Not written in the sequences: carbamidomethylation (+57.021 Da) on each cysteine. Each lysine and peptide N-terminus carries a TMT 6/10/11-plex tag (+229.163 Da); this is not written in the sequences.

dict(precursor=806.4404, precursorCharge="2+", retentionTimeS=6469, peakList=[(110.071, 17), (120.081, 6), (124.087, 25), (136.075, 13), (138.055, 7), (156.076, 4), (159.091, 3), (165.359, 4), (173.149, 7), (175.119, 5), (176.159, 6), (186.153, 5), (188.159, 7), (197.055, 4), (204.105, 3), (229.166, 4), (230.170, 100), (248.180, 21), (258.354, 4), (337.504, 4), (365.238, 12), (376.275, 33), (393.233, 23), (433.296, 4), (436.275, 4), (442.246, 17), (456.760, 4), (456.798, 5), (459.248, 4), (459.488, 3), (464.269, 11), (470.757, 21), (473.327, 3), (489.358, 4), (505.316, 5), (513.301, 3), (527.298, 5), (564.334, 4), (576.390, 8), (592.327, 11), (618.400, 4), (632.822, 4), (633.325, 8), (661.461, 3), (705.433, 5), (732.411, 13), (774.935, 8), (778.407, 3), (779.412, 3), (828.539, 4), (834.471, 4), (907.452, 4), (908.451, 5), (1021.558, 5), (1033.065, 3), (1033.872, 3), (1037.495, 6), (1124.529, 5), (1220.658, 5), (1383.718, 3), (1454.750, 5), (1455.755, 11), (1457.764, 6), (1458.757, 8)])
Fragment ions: {"y1+ +K": 376.275, "y2+ +L": 489.358, "y3+ +S": 576.390, "y4+ +E": 705.433, "y5+ +E": 834.471, "b1+ +Y": 393.233, "b2+ +A": 464.269, "b3+ +Q": 592.327, "b4+ +W": 778.407, "b5+ +E": 907.452, "a1+": 365.238, "a2+": 436.275, "a3+": 564.334, "immonium Y": 136.075, "immonium W": 159.091, "intact tag": 230.170}
Potential peptides: {"YAQWEESLK": "99%"}
Modifications: only the fixed ones | Formula: C69[13C]8H116N14[15N]2O21 | Bonds covered: 8 of 8 | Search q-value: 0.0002 | Species: Mus musculus | Measured neutral mass: 1610.866 Da | Order taken from the database: none

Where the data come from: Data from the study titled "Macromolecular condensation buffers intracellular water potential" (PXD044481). Sample: Mus musculus. The sample: material: primary lung fibroblasts; tmt channels: control, hypoosmotic, hyperosmotic, low temperature, high temperature (duplicates) mixed in one run. Digested with trypsin. Instrument = Q Exactive; fragmentation = HCD.